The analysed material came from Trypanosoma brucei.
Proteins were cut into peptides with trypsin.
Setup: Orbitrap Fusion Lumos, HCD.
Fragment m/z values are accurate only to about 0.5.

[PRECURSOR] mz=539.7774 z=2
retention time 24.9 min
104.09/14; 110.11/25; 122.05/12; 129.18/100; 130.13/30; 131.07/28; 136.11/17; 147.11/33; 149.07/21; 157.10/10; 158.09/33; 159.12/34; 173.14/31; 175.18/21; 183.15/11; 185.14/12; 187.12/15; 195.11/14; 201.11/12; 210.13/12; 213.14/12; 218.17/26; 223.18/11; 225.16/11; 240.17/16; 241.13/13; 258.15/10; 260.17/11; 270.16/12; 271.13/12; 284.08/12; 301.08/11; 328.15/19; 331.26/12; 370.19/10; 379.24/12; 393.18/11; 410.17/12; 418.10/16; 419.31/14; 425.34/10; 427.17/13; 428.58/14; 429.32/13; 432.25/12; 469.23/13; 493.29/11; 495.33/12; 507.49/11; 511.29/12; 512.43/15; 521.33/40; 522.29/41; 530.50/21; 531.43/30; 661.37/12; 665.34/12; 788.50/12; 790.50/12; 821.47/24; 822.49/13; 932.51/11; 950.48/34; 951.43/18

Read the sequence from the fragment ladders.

Neutral mass 1077.540 Da (precursor m/z 539.7774, 2+).

In the y series, reading runs from the C-terminus and begins at water plus a proton (19.018):
y1 147.11: +128.09 = K/Q
y2 218.17: +71.06 = A
y3 331.26: +113.09 = L/I
y4 432.25: +100.99 = T
y? 821.47: +389.22 = an unassigned stretch
y? 950.48: +129.01 = E
Subtract the last y ion from the whole peptide (MH+): 128.07 = K/Q

b-ion ladder, read starting at the N-terminus, from a single proton (1.007):
b2 258.15: +257.14 = a gap (could be A + W, or C(+57.02) + P, or E + K/Q, or R + T, in either order)
b? 932.51: +674.36 = an unassigned stretch
From the final b ion to the whole peptide (MH+ minus water): 128.03 = K/Q

Reading, N- to C-terminus: (K/Q)E{389.22}TLA(K/Q) (unresolved stretches are given as masses). Mass does not tell L from I, so L stands for either.

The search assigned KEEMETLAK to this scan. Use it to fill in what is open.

389.22 Da is EME, whose residues add up to 389.126.
Whole peptide: calculated 1077.538 Da, measured 1077.540.

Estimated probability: 99%
Peak annotations:
y1 147.11
y2 218.17
y3 331.26
y4 432.25
y7 821.47
y8 950.48
b2 258.15
b8 932.51
y1-H2O 129.18
y2-NH3 201.11
b2-H2O 240.17
b3-NH3 370.19
imm M 104.09
y7 13C 822.49
y8 13C 951.43